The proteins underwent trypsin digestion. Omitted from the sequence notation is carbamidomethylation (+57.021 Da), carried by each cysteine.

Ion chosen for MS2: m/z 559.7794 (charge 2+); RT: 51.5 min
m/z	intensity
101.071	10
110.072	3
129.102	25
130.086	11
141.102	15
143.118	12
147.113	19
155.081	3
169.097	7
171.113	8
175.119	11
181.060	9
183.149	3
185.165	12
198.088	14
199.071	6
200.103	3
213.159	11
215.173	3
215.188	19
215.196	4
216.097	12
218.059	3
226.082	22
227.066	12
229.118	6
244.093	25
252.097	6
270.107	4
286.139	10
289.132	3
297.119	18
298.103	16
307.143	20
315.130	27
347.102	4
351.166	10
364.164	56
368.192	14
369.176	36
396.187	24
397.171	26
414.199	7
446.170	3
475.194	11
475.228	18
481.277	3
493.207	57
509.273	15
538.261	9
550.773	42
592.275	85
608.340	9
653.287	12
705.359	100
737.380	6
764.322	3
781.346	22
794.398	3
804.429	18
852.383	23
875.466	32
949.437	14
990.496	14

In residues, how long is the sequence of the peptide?
Residue count: 10.

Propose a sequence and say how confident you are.
QDAVIVEGCK
Estimated probability: 99%

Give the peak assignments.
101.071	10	a1
110.072	3	?
129.102	25	y1-H2O
130.086	11	y1-NH3
141.102	15	?
143.118	12	AV-CO internal
147.113	19	y1
155.081	3	?
169.097	7	?
171.113	8	AV internal
175.119	11	?
181.060	9	?
183.149	3	?
185.165	12	VI-CO internal
198.088	14	?
199.071	6	?
200.103	3	?
213.159	11	VI internal
215.173	3	?
215.188	19	?
215.196	4	?
216.097	12	a2
218.059	3	GC internal
226.082	22	b2-H2O
227.066	12	b2-NH3
229.118	6	VE internal
244.093	25	b2
252.097	6	?
270.107	4	?
286.139	10	DAV internal
289.132	3	y2-H2O
297.119	18	b3-H2O
298.103	16	b3-NH3
307.143	20	y2
315.130	27	b3
347.102	4	EGC internal
351.166	10	?
364.164	56	y3
368.192	14	?
369.176	36	?
396.187	24	b4-H2O
397.171	26	b4-NH3
414.199	7	b4
446.170	3	VEGC internal
475.194	11	y4-H2O
475.228	18	?
481.277	3	?
493.207	57	y4
509.273	15	b5-H2O
538.261	9	?
550.773	42	p-H2O(2+)
592.275	85	y5
608.340	9	b6-H2O
653.287	12	?
705.359	100	y6
737.380	6	b7-H2O
764.322	3	?
781.346	22	?
794.398	3	b8-H2O
804.429	18	y7
852.383	23	?
875.466	32	y8
949.437	14	?
990.496	14	y9

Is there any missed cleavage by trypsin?
Zero missed sites.

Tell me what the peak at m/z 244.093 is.
Identity of m/z 244.093: b2 - the first 2 residues (QD), charge 1+.

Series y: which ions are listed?
y1, y2, y3, y4, y5, y6, y7, y8 and y9.